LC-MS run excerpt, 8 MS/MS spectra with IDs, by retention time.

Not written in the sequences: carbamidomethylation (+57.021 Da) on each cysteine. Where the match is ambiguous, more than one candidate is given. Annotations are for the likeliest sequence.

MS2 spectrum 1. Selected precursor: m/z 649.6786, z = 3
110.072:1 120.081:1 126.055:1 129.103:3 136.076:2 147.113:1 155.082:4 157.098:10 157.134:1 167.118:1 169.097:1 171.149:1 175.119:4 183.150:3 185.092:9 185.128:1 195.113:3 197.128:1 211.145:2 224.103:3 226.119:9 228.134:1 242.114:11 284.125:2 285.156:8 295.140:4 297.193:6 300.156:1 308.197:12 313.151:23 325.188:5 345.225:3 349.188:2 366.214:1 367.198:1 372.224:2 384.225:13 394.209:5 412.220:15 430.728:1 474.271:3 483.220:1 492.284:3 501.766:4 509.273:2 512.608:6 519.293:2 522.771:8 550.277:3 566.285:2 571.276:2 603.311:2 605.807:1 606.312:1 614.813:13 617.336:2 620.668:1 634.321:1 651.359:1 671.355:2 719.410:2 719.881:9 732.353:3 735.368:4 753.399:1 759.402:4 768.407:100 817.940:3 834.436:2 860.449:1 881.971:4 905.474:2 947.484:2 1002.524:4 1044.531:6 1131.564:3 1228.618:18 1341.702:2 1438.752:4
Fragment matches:
y_14++ 768.407
b_4+ 313.151
y_11+ 1228.618
b_5+ 412.220
y_11++ 614.813
a_5+ 384.225
internal PPL 308.197
b_3+ 242.114
a_2+ 157.098
internal PGA 226.119
y_13++ 719.881
b_2+ 185.092
a_4+ 285.156
y_9++ 522.771
y_9+ 1044.531
b_5-H2O+ 394.209
internal PGAV 325.188
y_17++ 881.971
y_1+ 175.119
y_13+ 1438.752
y_14-H2O++ 759.402
internal PG 155.082
b_4-H2O+ 295.140
b_3-H2O+ 224.103
y_10+ 1131.564
internal PP 195.113
y_6+ 732.353
y_3+ 345.225
internal PPLPS 492.284
y_15++ 817.940
internal PL-CO 183.150
y_4+ 474.271
internal PL 211.145
y_5+ 603.311
y_12++ 671.355
y_12+ 1341.702
y_8+ 947.484
internal PSKEE 571.276
b_8+ 719.410
internal PGAVPP 519.293
y_10++ 566.285
b_6+ 509.273
internal VP 197.128
y_11-H2O++ isotope 606.312
y_18+++ 620.668
internal GAV 228.134
y_11-H2O++ 605.807
internal EGL 300.156
internal PP-CO 167.118
y_7+ 860.449
y_7++ 430.728
Top hit: SPGAVPPLPSPSKEEEGLR 99%
Calculated mass: 1946.0109 Da
Matched intensity: 85%
Residues the ladder does not order: G17-L18

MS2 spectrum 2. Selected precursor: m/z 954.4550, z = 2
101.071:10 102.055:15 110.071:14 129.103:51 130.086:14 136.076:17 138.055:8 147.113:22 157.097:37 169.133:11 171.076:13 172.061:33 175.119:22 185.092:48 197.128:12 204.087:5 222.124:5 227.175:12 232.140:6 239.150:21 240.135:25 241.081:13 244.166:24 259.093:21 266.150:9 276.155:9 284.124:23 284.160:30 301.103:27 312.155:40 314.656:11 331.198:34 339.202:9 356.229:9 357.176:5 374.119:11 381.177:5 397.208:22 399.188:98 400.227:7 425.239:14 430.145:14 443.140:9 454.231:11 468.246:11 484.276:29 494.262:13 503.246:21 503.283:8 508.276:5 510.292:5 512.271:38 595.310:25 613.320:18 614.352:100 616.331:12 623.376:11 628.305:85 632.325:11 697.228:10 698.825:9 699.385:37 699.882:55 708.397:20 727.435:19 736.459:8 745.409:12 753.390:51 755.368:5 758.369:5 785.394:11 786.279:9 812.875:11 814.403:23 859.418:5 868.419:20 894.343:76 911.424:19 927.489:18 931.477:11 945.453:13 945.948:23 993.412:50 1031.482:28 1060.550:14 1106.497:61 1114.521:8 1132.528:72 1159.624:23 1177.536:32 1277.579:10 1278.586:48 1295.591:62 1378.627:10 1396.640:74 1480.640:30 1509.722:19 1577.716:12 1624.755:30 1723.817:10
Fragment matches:
b_4+ 399.188
y_12+ 1396.640
y_10+ 1132.528
y_11+ 1295.591
y_7+ 753.390
y_1-H2O+ 129.103
b_2+ 185.092
internal PVD 312.155
b_5+ 512.271
a_2+ 157.097
y_3+ 331.198
b_3+ 284.160
y_14+ 1624.755
a_5+ 484.276
y_9+ 1031.482
b_6-H2O+ 595.310
y_2+ 244.166
precursor-NH3++ 945.948
y_1+ 147.113
y_5+ 503.246
y_8+ 868.419
y_13+ 1509.722
b_6+ 613.320
imm(Y) 136.076
y_1-NH3+ 130.086
internal PVDL 425.239
imm(H) 110.071
b_5-H2O+ 494.262
precursor-H2O++ 945.453
y_6+ 616.331
b_14+ 1577.716
internal PV 197.128
y_14++ 812.875
internal PV-CO 169.133
y_11-H2O+ 1277.579
y_15+ 1723.817
y_12-H2O+ 1378.627
y_12++ 698.825
b_3-H2O+ 266.150
y_10-H2O+ 1114.521
y_13++ 755.368
b_4-H2O+ 381.177
b_7-H2O+ 758.369
b_8-H2O+ 859.418
Top hit: SPVDLTYTYDHLGDSPK 99%
Calculated mass: 1906.8949 Da
Matched intensity: 48%
Residues the ladder does not order: S1-P2, G13-D14

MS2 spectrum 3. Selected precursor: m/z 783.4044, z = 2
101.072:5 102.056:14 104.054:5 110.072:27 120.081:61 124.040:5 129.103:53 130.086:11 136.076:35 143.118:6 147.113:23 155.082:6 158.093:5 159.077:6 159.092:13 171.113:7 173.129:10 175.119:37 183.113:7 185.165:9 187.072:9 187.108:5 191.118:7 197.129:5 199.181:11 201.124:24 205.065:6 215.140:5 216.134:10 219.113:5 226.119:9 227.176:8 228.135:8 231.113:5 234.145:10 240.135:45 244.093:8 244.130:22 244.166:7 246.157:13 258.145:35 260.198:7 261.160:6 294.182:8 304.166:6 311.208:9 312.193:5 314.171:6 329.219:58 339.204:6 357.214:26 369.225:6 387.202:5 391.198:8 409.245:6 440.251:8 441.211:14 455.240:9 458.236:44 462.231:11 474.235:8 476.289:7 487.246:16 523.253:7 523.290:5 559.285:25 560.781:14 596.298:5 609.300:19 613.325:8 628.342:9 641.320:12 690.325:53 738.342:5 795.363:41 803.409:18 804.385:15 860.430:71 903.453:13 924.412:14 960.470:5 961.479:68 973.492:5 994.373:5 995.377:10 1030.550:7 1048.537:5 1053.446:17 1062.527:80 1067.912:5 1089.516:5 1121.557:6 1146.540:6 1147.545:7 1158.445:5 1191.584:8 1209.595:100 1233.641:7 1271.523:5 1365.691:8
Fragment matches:
y_11+ 1209.595
y_10+ 1062.527
y_8+ 860.430
y_9+ 961.479
imm(F) 120.081
a_4+ 329.219
y_6+ 690.325
b_3-H2O+ 240.135
y_4+ 458.236
y_1+ 175.119
b_3+ 258.145
b_4+ 357.214
y_5+ 559.285
b_2+ 201.124
internal SGV 244.130
y_7+ 803.409
y_4-NH3+ 441.211
imm(E) 102.056
a_2+ 173.129
internal GE 187.072
internal SGV-H2O 226.119
y_13+ 1365.691
internal SGVF 391.198
y_11-H2O+ 1191.584
b_2-H2O+ 183.113
y_10-NH3++ 523.253
internal GI 171.113
internal PG 155.082
b_4-H2O+ 339.204
internal GI-CO 143.118
y_2+ 304.166
internal TG 159.077
y_11-H2O++ 596.298
imm(M) 104.054
y_1-NH3+ 158.093
Top hit: LSGVFTTGIMTPGER 99%
Calculated mass: 1564.7919 Da
Matched intensity: 58%
Residues the ladder does not order: L1-S2, P12-G13

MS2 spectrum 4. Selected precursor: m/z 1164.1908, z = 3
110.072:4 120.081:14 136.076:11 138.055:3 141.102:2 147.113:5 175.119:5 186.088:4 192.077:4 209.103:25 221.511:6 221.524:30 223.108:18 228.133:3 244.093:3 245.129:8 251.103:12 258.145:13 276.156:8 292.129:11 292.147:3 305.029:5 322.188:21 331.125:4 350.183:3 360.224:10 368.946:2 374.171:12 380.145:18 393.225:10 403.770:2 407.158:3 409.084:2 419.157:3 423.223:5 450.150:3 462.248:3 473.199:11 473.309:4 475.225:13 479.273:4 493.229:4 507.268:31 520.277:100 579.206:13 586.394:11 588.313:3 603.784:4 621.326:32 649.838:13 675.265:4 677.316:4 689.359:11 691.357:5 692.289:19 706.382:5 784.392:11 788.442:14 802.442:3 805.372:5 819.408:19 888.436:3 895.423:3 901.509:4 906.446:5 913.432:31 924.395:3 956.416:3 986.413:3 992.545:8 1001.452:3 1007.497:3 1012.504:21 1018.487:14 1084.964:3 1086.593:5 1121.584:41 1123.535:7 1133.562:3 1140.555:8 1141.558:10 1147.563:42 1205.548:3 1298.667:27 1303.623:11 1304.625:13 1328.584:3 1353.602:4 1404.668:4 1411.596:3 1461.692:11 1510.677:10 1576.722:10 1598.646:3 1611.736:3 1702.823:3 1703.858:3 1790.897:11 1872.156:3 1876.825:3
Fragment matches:
y_4+ 520.277
y_5+ 621.326
y_7+ 913.432
y_8+ 1012.504
imm(F) 120.081
y_2-H2O+ 258.145
y_10+ isotope 1304.625
internal PFE 374.171
y_12+ 1461.692
y_6+ 784.392
y_10+ 1303.623
imm(Y) 136.076
y_13+ 1576.722
y_9+ isotope 1141.558
y_2+ 276.156
y_9+ 1140.555
y_9-NH3+ 1123.535
y_3+ 423.223
y_1+ 147.113
y_11+ 1404.668
imm(H) 110.072
internal VEYT 493.229
internal TDN 331.125
y_16+ 1876.825
y_7-H2O+ 895.423
internal ADG 244.093
Top hit: [+42.0106]-HIANPSGASTECFVTDNADGTYQVEYTPFEK 90%
Calculated mass: 3489.5307 Da
Matched intensity: 36%
Residues the ladder does not order: H1-T15, D16-A18

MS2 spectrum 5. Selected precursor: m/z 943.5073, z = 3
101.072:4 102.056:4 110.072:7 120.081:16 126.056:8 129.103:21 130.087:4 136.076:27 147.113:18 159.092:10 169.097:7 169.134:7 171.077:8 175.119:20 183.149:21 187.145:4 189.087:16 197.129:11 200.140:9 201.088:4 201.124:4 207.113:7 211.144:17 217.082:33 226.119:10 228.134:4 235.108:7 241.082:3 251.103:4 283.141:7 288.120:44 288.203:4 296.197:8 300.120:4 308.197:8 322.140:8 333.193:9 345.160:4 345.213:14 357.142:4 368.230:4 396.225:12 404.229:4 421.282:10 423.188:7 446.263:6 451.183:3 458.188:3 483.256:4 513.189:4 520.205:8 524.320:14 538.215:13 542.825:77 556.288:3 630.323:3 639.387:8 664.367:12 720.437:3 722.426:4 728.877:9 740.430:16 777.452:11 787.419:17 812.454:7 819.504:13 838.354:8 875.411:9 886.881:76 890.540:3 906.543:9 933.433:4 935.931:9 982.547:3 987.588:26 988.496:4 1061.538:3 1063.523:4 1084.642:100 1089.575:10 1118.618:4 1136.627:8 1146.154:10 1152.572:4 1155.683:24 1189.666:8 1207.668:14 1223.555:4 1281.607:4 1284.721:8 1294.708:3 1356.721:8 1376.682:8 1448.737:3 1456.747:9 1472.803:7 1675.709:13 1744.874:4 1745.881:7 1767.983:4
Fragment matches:
y_10+ 1084.642
y_10++ 542.825
b_3+ 288.120
b_2+ 217.082
imm(Y) 136.076
y_9+ 987.588
y_11+ 1155.683
y_1-H2O+ 129.103
internal PI-CO 183.149
y_1+ 147.113
internal PI 211.144
imm(F) 120.081
a_2+ 189.087
y_3+ 345.213
internal PQGLK 524.320
b_5+ 538.215
internal PQGL 396.225
y_6+ 664.367
y_7+ 777.452
internal PV 197.129
internal PQ 226.119
y_22++ 1146.154
internal PPII 421.282
internal PPI 308.197
b_13+ 1356.721
y_12+ 1284.721
internal PPIIFA 639.387
b_5-H2O+ 520.205
y_23++ 1189.666
internal PVV 296.197
internal AYS 322.140
internal AY 235.108
a_4+ 423.188
internal PV-CO 169.134
internal AY-CO 207.113
y_14+ 1472.803
internal AP 169.097
internal PQG 283.141
b_17+ isotope 1745.881
y_4+ 446.263
imm(E) 102.056
internal EA 201.088
internal YS 251.103
y_1-NH3+ 130.087
b_17+ 1744.874
imm(Q) 101.072
b_9+ 933.433
y_17+ 1767.983
b_4+ 451.183
y_8+ 890.540
b_10+ 1061.538
Top hit: SEAYSPQGLKPVVSTEAPPIIFATPTK 99%
Calculated mass: 2827.5008 Da
Matched intensity: 64%
Residues the ladder does not order: S1-E2, P6-L9, P11-V13, S14-T15, F22-A23, P25-T26

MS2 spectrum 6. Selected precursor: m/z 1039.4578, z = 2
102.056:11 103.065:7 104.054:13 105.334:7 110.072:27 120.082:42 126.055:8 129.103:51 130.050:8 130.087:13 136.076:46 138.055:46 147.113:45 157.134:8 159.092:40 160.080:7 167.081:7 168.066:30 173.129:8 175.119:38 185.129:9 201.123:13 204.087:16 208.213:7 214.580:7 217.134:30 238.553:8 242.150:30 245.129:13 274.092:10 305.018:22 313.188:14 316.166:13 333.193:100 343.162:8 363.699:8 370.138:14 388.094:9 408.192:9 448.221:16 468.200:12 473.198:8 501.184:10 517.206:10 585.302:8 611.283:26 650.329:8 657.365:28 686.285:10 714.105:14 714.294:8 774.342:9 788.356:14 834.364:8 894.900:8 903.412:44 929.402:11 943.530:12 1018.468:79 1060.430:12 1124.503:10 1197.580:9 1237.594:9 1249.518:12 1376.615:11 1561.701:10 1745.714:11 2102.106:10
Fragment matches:
y_2+ 333.193
y_7+ 1018.468
y_1-H2O+ 129.103
imm(Y) 136.076
y_1+ 147.113
y_14++ 903.412
imm(F) 120.082
imm(W) 159.092
internal PF-CO 217.134
y_4+ 611.283
y_3+ 448.221
b_3+ 370.138
y_1-NH3+ 130.087
internal PF 245.129
y_2-NH3+ 316.166
b_9+ 1060.430
b_14+ 1745.714
y_10+ 1376.615
internal PFYYD 686.285
y_12+ 1561.701
b_4+ 517.206
y_5+ 774.342
internal PFY 408.192
internal NKDD 473.198
y_14-NH3++ 894.900
Top hit: [+43.0058]-NDPFANKDDPFYYDWK 90%
Calculated mass: 2076.8854 Da
Matched intensity: 54%
Residues the ladder does not order: N1-D2, A5-N6, K7-D9, P10-F11

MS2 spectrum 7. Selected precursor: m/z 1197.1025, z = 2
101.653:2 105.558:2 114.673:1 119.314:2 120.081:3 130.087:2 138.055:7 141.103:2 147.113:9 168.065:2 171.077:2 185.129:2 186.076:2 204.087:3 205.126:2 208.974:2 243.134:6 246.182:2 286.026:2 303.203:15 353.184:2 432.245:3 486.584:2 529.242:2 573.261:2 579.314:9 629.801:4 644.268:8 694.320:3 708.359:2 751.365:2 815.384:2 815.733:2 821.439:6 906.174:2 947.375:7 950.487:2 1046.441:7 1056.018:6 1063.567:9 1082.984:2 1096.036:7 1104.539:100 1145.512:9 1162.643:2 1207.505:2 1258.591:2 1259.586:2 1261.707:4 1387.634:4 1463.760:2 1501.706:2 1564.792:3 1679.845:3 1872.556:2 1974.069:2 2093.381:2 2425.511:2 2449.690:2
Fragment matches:
y_20++ 1104.539
y_3+ 303.203
y_5+ 579.314
y_9+ 1063.567
y_1+ 147.113
internal PPGNYD 644.268
y_20-NH3++ 1096.036
y_19++ 1056.018
internal LE 243.134
y_7+ 821.439
y_11+ 1261.707
y_4+ 432.245
y_15+ 1679.845
imm(F) 120.081
y_14+ 1564.792
y_6+ 708.359
y_8+ 950.487
internal PPGNY 529.242
y_10+ 1162.643
y_1-NH3+ 130.087
y_13+ 1463.760
y_2+ 246.182
b_2+ 185.129
Top hit: IAPPGNYDTSDVVLELEFEGVK via the M+1 peak 90%
Calculated mass: 2391.1846 Da
Matched intensity: 68%
Residues the ladder does not order: I1-A2, P4-Y7, S10-D11

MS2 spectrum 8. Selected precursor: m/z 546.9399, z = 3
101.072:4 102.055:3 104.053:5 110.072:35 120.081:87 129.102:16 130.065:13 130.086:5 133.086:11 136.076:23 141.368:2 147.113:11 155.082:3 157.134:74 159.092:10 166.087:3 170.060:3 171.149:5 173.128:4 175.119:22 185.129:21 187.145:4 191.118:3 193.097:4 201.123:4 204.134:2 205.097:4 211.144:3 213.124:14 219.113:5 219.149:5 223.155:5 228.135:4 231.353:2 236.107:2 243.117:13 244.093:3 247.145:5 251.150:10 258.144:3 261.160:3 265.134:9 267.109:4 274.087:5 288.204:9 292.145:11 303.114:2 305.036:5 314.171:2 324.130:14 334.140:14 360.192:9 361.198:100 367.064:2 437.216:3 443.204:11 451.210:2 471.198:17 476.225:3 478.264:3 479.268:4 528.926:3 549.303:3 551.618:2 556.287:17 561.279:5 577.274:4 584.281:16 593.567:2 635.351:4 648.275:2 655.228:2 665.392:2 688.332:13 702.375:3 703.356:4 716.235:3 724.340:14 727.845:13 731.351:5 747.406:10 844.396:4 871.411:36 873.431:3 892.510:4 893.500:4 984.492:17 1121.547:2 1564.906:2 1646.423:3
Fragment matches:
y_2+ 361.198
imm(F) 120.081
a_2+ 157.134
y_6+ 871.411
imm(H) 110.072
y_1+ 175.119
b_2+ 185.129
internal FGEH 471.198
y_7+ 984.492
internal GEH 324.130
internal FGE 334.140
y_5+ 724.340
y_11++ 727.845
internal HL 251.150
imm(W) 159.092
internal HL-CO 223.155
y_8++ 561.279
y_4+ 577.274
internal EH 267.109
internal FG 205.097
imm(E) 102.055
internal IF 261.160
internal GEHL 437.216
y_3+ 476.225
y_8+ 1121.547
Top hit: AIFGEHLFFTDWR 99%
Calculated mass: 1637.7991 Da
Matched intensity: 58%
Residues the ladder does not order: A1-I2, F3-E5

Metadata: Species of origin: Homo sapiens. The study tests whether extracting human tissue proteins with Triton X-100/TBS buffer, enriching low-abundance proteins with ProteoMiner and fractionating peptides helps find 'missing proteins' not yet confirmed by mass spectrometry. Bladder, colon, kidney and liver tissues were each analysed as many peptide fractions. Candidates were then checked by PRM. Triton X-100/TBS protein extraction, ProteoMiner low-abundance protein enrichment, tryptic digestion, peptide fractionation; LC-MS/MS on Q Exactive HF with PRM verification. Recorded for this sample: material: kidney tissue; method: LC-MS/MS, Q Exactive HF. Fragmentation by HCD.